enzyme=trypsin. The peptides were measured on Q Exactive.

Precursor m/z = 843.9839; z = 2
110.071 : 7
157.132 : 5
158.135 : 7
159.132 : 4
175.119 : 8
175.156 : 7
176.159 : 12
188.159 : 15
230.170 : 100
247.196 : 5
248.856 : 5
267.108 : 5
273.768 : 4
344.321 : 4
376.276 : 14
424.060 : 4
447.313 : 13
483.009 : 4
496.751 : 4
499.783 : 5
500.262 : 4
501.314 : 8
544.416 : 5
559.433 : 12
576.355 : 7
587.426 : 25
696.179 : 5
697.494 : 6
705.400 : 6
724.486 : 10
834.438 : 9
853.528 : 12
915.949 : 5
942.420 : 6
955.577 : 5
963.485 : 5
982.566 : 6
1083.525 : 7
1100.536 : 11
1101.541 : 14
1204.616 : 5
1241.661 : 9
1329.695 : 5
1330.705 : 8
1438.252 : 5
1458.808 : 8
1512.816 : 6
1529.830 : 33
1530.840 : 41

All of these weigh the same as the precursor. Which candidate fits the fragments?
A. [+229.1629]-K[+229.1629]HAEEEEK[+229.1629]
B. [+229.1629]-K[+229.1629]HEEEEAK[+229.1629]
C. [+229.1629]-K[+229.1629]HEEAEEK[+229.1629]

[+229.1629]-K[+229.1629]HEEEEAK[+229.1629], listed as B. Series b and y, matched ions: 5 for A, 11 for B and 9 for C.

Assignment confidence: high, 99%
Annotation:
m/z 110.071: immonium H
m/z 230.170: cleaved tag
m/z 376.276: y(1)
m/z 447.313: y(2)
m/z 559.433: a(1)
m/z 576.355: y(3)
m/z 587.426: b(1)
m/z 705.400: y(4)
m/z 724.486: b(2)
m/z 834.438: y(5)
m/z 853.528: b(3)
m/z 963.485: y(6)
m/z 982.566: b(4)
m/z 1100.536: y(7)
m/z 1101.541: y(7) iso1